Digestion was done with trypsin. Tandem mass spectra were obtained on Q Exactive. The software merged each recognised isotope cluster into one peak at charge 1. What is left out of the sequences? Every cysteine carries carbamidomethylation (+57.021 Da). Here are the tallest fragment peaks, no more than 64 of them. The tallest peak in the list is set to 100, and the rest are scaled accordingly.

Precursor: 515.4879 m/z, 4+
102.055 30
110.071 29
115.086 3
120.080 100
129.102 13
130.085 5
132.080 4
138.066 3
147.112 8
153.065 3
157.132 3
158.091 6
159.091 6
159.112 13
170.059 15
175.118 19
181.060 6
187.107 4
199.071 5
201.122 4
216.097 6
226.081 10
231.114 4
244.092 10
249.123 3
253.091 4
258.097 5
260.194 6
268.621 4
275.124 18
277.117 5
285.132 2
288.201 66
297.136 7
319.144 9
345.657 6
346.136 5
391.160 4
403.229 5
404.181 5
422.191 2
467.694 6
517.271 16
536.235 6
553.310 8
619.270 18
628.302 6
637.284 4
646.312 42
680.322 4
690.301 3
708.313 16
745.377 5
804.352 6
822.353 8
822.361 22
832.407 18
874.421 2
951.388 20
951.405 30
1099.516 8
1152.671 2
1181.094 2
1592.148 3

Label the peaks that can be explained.
- y1, 175.118
- y2, 288.201
- y3, 403.229
- y4, 517.271
- y5, 646.312
- y6, 745.377
- y7, 832.407
- b2, 275.124
- b2²⁺, 138.066
- b3, 422.191
- b4, 536.235
- b4²⁺, 268.621
- b5, 637.284
- b5²⁺, 319.144
- b6, 708.313
- b7, 822.361
- b8, 951.405
- y1-NH3, 158.091
- y5-H2O, 628.302
- b3-H2O, 404.181
- b5-H2O, 619.270
- b6-H2O, 690.301
- b6-H2O²⁺, 345.657
- b7-H2O, 804.352
- b8-NH3²⁺, 467.694
- a6, 680.322
- internal SV-CO, 159.112
- internal SV, 187.107
- internal NT, 216.097
- internal NE-H2O, 226.081
- internal NE, 244.092
- internal EF-CO, 249.123
- internal EF, 277.117
- internal HF, 285.132
- internal NEF, 391.160
- imm. E, 102.055
- imm. H, 110.071
- imm. F, 120.080

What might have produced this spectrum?
HHFNTANEFESVENDLR
Certainty: confident, 99%

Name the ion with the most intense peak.
The ion imm. F gives the peak at m/z 120.080; it corresponds to the immonium ion of phenylalanine.

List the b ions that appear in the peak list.
b2, b3, b4, b5, b6, b7 and b8.